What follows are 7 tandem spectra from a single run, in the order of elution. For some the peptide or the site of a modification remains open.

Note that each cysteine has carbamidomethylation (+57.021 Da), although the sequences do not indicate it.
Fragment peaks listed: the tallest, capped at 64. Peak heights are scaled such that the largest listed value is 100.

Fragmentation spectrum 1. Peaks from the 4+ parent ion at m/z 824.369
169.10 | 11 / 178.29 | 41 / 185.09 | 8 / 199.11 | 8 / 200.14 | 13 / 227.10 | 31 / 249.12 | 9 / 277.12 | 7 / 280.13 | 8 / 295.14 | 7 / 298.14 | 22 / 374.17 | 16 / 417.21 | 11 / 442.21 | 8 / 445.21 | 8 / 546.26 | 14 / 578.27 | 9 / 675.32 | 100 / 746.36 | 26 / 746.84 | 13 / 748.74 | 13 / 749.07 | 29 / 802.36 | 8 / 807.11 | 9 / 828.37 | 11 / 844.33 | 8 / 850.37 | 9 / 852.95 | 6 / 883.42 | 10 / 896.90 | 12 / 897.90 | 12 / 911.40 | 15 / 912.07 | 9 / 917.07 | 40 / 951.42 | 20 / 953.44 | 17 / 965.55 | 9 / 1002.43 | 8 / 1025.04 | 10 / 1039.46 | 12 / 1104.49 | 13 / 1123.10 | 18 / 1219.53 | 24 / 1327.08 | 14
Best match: APEFTPSQTEEGDLHYGHGEAGTHAPGMSQR
Reliability: 90%
Lower-ranked matches: none found
Peak labels:
169.10 | 11 = b2+ / 178.29 | 41 = none / 185.09 | 8 = internal PS / 199.11 | 8 = internal TP / 200.14 | 13 = none / 227.10 | 31 = internal PE / 249.12 | 9 = internal FT / 277.12 | 7 = internal EF / 280.13 | 8 = b3-H2O+ / 295.14 | 7 = none / 298.14 | 22 = b3+ / 374.17 | 16 = internal PEF / 417.21 | 11 = a4+ / 442.21 | 8 = y8++ / 445.21 | 8 = b4+ / 546.26 | 14 = b5+ / 578.27 | 9 = y5+ / 675.32 | 100 = y6+ / 746.36 | 26 = y7+ / 746.84 | 13 = y15++ / 748.74 | 13 = none / 749.07 | 29 = none / 802.36 | 8 = none / 807.11 | 9 = none / 828.37 | 11 = y16++ / 844.33 | 8 = none / 850.37 | 9 = b24+++ / 852.95 | 6 = none / 883.42 | 10 = y8+ / 896.90 | 12 = y17++ / 897.90 | 12 = none / 911.40 | 15 = none / 912.07 | 9 = none / 917.07 | 40 = y26+++ / 951.42 | 20 = none / 953.44 | 17 = y18++ / 965.55 | 9 = none / 1002.43 | 8 = none / 1025.04 | 10 = none / 1039.46 | 12 = y20++ / 1104.49 | 13 = none / 1123.10 | 18 = none / 1219.53 | 24 = none / 1327.08 | 14 = none

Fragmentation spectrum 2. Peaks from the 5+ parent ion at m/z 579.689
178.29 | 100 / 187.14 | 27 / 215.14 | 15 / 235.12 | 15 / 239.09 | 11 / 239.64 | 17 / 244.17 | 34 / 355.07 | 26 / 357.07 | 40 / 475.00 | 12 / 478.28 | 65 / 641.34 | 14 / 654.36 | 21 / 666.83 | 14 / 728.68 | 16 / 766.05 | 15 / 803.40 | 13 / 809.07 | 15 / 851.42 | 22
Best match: LTQEQLDNFRQEVHGNGLSSYPHPK
Reliability: 60%
Lower-ranked matches: other (prob. 40%)
Peak labels:
178.29 | 100 = none / 187.14 | 27 = a2+ / 215.14 | 15 = b2+ / 235.12 | 15 = none / 239.09 | 11 = none / 239.64 | 17 = y4++ / 244.17 | 34 = y2+ / 355.07 | 26 = none / 357.07 | 40 = none / 475.00 | 12 = none / 478.28 | 65 = y4+ / 641.34 | 14 = y5+ / 654.36 | 21 = none / 666.83 | 14 = none / 728.68 | 16 = none / 766.05 | 15 = none / 803.40 | 13 = none / 809.07 | 15 = none / 851.42 | 22 = y22+++

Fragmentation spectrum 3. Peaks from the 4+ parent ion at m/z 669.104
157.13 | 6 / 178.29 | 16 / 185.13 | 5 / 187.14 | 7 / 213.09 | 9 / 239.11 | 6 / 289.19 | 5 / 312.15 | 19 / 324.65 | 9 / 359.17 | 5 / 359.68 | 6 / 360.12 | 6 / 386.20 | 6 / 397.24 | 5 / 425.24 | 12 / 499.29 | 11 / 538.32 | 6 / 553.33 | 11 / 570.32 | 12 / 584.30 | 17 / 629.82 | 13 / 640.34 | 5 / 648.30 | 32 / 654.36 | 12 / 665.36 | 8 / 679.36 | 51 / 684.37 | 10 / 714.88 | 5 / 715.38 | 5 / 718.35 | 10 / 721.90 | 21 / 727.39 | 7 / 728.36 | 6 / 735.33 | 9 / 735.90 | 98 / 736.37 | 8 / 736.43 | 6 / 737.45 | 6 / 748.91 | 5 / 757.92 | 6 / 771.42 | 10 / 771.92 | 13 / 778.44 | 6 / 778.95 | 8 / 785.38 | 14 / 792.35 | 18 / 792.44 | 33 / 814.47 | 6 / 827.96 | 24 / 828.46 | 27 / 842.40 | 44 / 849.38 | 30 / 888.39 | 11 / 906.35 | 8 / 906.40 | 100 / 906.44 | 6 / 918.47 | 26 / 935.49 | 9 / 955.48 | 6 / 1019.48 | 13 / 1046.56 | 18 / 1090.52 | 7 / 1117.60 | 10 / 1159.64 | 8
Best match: KGAELANSFKPDVIIALGGGSPM[Oxidation]DAAK
Reliability: 99%
Lower-ranked matches: none found
Peak labels:
157.13 | 6 = internal LA-CO / 178.29 | 16 = none / 185.13 | 5 = internal LA / 187.14 | 7 = none / 213.09 | 9 = internal PD / 239.11 | 6 = none / 289.19 | 5 = y3+ / 312.15 | 19 = internal PDV / 324.65 | 9 = y6++ / 359.17 | 5 = y7-H2O++ / 359.68 | 6 = none / 360.12 | 6 = internal PM[Oxidation]D / 386.20 | 6 = b4+ / 397.24 | 5 = none / 425.24 | 12 = internal PDVI / 499.29 | 11 = b5+ / 538.32 | 6 = internal PDVII / 553.33 | 11 = none / 570.32 | 12 = b6+ / 584.30 | 17 = y6-CH4SO+ / 629.82 | 13 = b12++ / 640.34 | 5 = none / 648.30 | 32 = y6+ / 654.36 | 12 = none / 665.36 | 8 = none / 679.36 | 51 = b13++ / 684.37 | 10 = b7+ / 714.88 | 5 = none / 715.38 | 5 = none / 718.35 | 10 = none / 721.90 | 21 = none / 727.39 | 7 = b14-NH3++ / 728.36 | 6 = y8-CH4SO+ / 735.33 | 9 = y7+ / 735.90 | 98 = b14++ / 736.37 | 8 = none / 736.43 | 6 = none / 737.45 | 6 = none / 748.91 | 5 = none / 757.92 | 6 = none / 771.42 | 10 = none / 771.92 | 13 = none / 778.44 | 6 = none / 778.95 | 8 = none / 785.38 | 14 = y9-CH4SO+ / 792.35 | 18 = y8+ / 792.44 | 33 = b15++ / 814.47 | 6 = none / 827.96 | 24 = b16++ / 828.46 | 27 = b16++ isotope / 842.40 | 44 = y10-CH4SO+ / 849.38 | 30 = y9+ / 888.39 | 11 = y10-H2O+ / 906.35 | 8 = none / 906.40 | 100 = y10+ / 906.44 | 6 = none / 918.47 | 26 = b9+ / 935.49 | 9 = none / 955.48 | 6 = y11-CH4SO+ / 1019.48 | 13 = y11+ / 1046.56 | 18 = b10+ / 1090.52 | 7 = y12+ / 1117.60 | 10 = none / 1159.64 | 8 = none

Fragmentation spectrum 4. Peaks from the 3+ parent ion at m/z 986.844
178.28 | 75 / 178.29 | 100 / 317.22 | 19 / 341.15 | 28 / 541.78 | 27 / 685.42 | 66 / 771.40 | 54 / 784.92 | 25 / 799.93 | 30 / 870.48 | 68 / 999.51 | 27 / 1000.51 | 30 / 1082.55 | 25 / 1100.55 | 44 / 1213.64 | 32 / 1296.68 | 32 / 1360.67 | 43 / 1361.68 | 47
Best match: ERLSLGDLDTLM[Oxidation]PQDM[Oxidation]INAKPISAAVK
Reliability: 90%
Lower-ranked matches: none found
Peak labels:
178.28 | 75 = none / 178.29 | 100 = none / 317.22 | 19 = y3+ / 341.15 | 28 = internal PQD / 541.78 | 27 = b10-H2O++ / 685.42 | 66 = y7+ / 771.40 | 54 = b7+ / 784.92 | 25 = none / 799.93 | 30 = y15++ / 870.48 | 68 = none / 999.51 | 27 = b9+ / 1000.51 | 30 = b9+ isotope / 1082.55 | 25 = b10-H2O+ / 1100.55 | 44 = b10+ / 1213.64 | 32 = b11+ / 1296.68 | 32 = b12-CH4SO+ / 1360.67 | 43 = b12+ / 1361.68 | 47 = b12+ isotope

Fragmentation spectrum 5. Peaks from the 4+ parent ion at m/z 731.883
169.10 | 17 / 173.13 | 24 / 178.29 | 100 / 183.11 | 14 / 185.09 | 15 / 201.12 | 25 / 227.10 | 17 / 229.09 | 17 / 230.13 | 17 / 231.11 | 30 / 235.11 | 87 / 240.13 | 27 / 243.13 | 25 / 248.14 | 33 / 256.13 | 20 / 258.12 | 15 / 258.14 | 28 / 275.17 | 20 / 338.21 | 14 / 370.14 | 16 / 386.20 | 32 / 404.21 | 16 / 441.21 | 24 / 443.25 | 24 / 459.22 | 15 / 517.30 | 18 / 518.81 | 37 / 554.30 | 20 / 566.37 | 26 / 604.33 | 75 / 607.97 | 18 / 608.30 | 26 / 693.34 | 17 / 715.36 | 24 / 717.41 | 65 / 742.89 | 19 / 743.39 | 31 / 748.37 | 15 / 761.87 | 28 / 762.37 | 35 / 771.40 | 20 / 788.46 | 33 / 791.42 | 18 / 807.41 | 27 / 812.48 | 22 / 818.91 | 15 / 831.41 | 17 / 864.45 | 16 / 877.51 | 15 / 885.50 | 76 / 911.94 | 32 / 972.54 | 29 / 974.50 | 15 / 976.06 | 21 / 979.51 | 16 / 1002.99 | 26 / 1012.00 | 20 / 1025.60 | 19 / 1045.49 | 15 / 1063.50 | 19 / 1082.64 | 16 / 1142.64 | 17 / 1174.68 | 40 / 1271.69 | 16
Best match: QFLSLMEKPDVDHIEGLSPAISIEQK
Reliability: 90%
Lower-ranked matches: none found
Peak labels:
169.10 | 17 = internal PA / 173.13 | 24 = internal LS-CO / 178.29 | 100 = none / 183.11 | 14 = internal LS-H2O / 185.09 | 15 = internal SP / 201.12 | 25 = internal LS / 227.10 | 17 = none / 229.09 | 17 = none / 230.13 | 17 = none / 231.11 | 30 = none / 235.11 | 87 = none / 240.13 | 27 = none / 243.13 | 25 = internal IE / 248.14 | 33 = a2+ / 256.13 | 20 = internal SPA / 258.12 | 15 = b2-H2O+ / 258.14 | 28 = y2-NH3+ / 275.17 | 20 = y2+ / 338.21 | 14 = none / 370.14 | 16 = none / 386.20 | 32 = y3-H2O+ / 404.21 | 16 = y3+ / 441.21 | 24 = none / 443.25 | 24 = y8++ / 459.22 | 15 = b4-NH3+ / 517.30 | 18 = y4+ / 518.81 | 37 = none / 554.30 | 20 = none / 566.37 | 26 = none / 604.33 | 75 = y5+ / 607.97 | 18 = none / 608.30 | 26 = none / 693.34 | 17 = b12-H2O++ / 715.36 | 24 = none / 717.41 | 65 = y6+ / 742.89 | 19 = none / 743.39 | 31 = none / 748.37 | 15 = none / 761.87 | 28 = b13-H2O++ / 762.37 | 35 = b13-NH3++ / 771.40 | 20 = none / 788.46 | 33 = y7+ / 791.42 | 18 = none / 807.41 | 27 = none / 812.48 | 22 = none / 818.91 | 15 = b14-NH3++ / 831.41 | 17 = b7-H2O+ / 864.45 | 16 = none / 877.51 | 15 = none / 885.50 | 76 = y8+ / 911.94 | 32 = b16-NH3++ / 972.54 | 29 = y9+ / 974.50 | 15 = y18++ / 976.06 | 21 = none / 979.51 | 16 = none / 1002.99 | 26 = none / 1012.00 | 20 = b18-NH3++ / 1025.60 | 19 = none / 1045.49 | 15 = none / 1063.50 | 19 = none / 1082.64 | 16 = none / 1142.64 | 17 = y11+ / 1174.68 | 40 = none / 1271.69 | 16 = y12+

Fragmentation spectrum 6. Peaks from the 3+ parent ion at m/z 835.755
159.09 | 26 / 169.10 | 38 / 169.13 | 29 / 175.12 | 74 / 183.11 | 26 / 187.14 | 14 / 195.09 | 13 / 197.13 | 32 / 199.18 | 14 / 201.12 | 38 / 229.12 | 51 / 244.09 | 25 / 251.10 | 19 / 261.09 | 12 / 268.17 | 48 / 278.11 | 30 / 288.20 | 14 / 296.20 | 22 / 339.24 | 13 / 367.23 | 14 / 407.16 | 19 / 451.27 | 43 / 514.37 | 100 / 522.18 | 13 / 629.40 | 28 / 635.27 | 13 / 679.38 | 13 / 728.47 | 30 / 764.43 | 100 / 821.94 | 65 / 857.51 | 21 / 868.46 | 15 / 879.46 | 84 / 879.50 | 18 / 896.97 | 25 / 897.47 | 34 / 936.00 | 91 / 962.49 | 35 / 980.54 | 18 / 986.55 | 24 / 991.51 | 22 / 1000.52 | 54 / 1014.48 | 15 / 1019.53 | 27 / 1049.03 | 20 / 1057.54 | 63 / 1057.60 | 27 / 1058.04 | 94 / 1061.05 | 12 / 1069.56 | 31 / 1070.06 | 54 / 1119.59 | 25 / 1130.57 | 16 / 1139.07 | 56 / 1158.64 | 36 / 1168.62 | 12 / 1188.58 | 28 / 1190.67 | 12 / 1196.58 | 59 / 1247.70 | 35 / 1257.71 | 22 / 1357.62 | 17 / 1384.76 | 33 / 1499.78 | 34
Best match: IDYNEIDDNRVTAEEVDILLR
Reliability: 99%
Lower-ranked matches: none found
Peak labels:
159.09 | 26 = none / 169.10 | 38 = none / 169.13 | 29 = none / 175.12 | 74 = y1+ / 183.11 | 26 = none / 187.14 | 14 = none / 195.09 | 13 = none / 197.13 | 32 = none / 199.18 | 14 = none / 201.12 | 38 = a2+ / 229.12 | 51 = b2+ / 244.09 | 25 = internal NE / 251.10 | 19 = none / 261.09 | 12 = none / 268.17 | 48 = none / 278.11 | 30 = internal YN / 288.20 | 14 = y2+ / 296.20 | 22 = none / 339.24 | 13 = none / 367.23 | 14 = none / 407.16 | 19 = internal YNE / 451.27 | 43 = none / 514.37 | 100 = y4+ / 522.18 | 13 = internal DYNE / 629.40 | 28 = y5+ / 635.27 | 13 = b5+ / 679.38 | 13 = none / 728.47 | 30 = y6+ / 764.43 | 100 = y13++ / 821.94 | 65 = y14++ / 857.51 | 21 = y7+ / 868.46 | 15 = none / 879.46 | 84 = y15++ / 879.50 | 18 = none / 896.97 | 25 = none / 897.47 | 34 = none / 936.00 | 91 = y16++ / 962.49 | 35 = none / 980.54 | 18 = none / 986.55 | 24 = y8+ / 991.51 | 22 = y17-H2O++ / 1000.52 | 54 = y17++ / 1014.48 | 15 = none / 1019.53 | 27 = none / 1049.03 | 20 = y18-NH3++ / 1057.54 | 63 = y18++ / 1057.60 | 27 = y9+ / 1058.04 | 94 = y18++ isotope / 1061.05 | 12 = none / 1069.56 | 31 = none / 1070.06 | 54 = none / 1119.59 | 25 = none / 1130.57 | 16 = y19-NH3++ / 1139.07 | 56 = y19++ / 1158.64 | 36 = y10+ / 1168.62 | 12 = none / 1188.58 | 28 = none / 1190.67 | 12 = none / 1196.58 | 59 = y20++ / 1247.70 | 35 = none / 1257.71 | 22 = y11+ / 1357.62 | 17 = none / 1384.76 | 33 = none / 1499.78 | 34 = none

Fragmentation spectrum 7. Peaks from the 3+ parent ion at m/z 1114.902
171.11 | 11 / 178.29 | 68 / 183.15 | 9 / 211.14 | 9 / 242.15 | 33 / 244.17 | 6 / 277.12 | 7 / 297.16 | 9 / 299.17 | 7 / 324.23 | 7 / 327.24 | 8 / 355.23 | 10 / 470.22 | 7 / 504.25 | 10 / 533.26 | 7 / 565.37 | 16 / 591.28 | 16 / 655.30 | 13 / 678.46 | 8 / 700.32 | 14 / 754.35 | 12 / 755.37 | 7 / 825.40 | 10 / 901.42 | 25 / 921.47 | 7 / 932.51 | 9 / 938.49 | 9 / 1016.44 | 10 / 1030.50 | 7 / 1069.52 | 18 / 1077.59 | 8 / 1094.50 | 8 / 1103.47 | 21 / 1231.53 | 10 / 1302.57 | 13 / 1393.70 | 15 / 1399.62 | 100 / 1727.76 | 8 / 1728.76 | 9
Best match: GIALPILPWWNAVAINDVPAQSDFYSSANGR
Reliability: 99%
Lower-ranked matches: none found
Peak labels:
171.11 | 11 = b2+ / 178.29 | 68 = none / 183.15 | 9 = internal LP-CO / 211.14 | 9 = internal LP / 242.15 | 33 = b3+ / 244.17 | 6 = none / 277.12 | 7 = none / 297.16 | 9 = internal PAQ / 299.17 | 7 = internal AIN / 324.23 | 7 = internal LPI / 327.24 | 8 = a4+ / 355.23 | 10 = b4+ / 470.22 | 7 = internal PWW / 504.25 | 10 = y5+ / 533.26 | 7 = none / 565.37 | 16 = b6+ / 591.28 | 16 = y6+ / 655.30 | 13 = internal PWWNA / 678.46 | 8 = b7+ / 700.32 | 14 = y13++ / 754.35 | 12 = y7+ / 755.37 | 7 = none / 825.40 | 10 = none / 901.42 | 25 = y8+ / 921.47 | 7 = none / 932.51 | 9 = none / 938.49 | 9 = none / 1016.44 | 10 = y9+ / 1030.50 | 7 = none / 1069.52 | 18 = none / 1077.59 | 8 = none / 1094.50 | 8 = none / 1103.47 | 21 = y10+ / 1231.53 | 10 = y11+ / 1302.57 | 13 = y12+ / 1393.70 | 15 = none / 1399.62 | 100 = y13+ / 1727.76 | 8 = y16+ / 1728.76 | 9 = y16+ isotope

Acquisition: Taxonomy: Escherichia coli. Recorded for this sample: run type: fraction series; strain: K12; material: affinity pull-down eluate from cell lysate; genotype: SPA-tagged yacL; treatment: anti-FLAG pull-down, bait YacL; extract: sulfo-SDA crosslinked tryptic peptides, peptide size exclusion fraction; fraction: SEC fraction 07. enzyme=trypsin. Mass spectrometer: Orbitrap Fusion Lumos.